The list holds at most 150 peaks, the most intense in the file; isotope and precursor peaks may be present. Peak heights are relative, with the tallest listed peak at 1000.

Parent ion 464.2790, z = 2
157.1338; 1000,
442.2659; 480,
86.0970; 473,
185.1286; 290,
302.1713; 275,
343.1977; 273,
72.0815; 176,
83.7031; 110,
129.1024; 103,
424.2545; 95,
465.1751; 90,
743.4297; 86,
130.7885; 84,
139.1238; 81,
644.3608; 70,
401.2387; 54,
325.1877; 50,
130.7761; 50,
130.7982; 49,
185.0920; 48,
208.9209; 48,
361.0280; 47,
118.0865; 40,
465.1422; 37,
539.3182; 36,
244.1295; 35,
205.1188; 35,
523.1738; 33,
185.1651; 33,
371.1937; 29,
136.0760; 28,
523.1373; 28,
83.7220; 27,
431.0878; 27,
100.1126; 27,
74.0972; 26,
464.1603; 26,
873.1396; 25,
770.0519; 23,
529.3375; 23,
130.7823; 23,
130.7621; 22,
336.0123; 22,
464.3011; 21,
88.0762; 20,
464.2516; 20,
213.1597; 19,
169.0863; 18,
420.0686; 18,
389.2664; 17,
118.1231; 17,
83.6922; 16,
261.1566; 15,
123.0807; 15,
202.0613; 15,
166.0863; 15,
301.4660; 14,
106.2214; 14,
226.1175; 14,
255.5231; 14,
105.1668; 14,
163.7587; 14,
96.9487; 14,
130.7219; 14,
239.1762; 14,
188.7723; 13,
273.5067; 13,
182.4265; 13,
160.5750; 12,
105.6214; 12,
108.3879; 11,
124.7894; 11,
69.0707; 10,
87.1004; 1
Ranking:
1. AIVDKVPSV - near certain
Modified residues: none
Molecular formula: C42H74N10O13
Monoisotopic mass: 926.5437 Da
Precursor error: -0.3 ppm
Explained intensity: 67%
Bond coverage: 7 of 8
Taxon: Homo sapiens
Precursor neutral mass: 926.543 Da
Stretches of unproven order: A1-I2
Interpreted peaks:
72.08	immonium V
86.10	immonium L/I
87.10	immonium L/I isotope
118.09	y1
157.13	a2
185.09	internal PS
185.13	b2
185.17	internal IV-CO
205.12	y2
213.16	internal IV
244.13	internal DK
302.17	y3
343.20	internal VDK
401.24	y4
442.27	internal VDKV
529.34	y5
644.36	y6
743.43	y7

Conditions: Sample source (organism): Homo sapiens. The samples were not digested with a protease. The spectra were recorded on Q Exactive HF.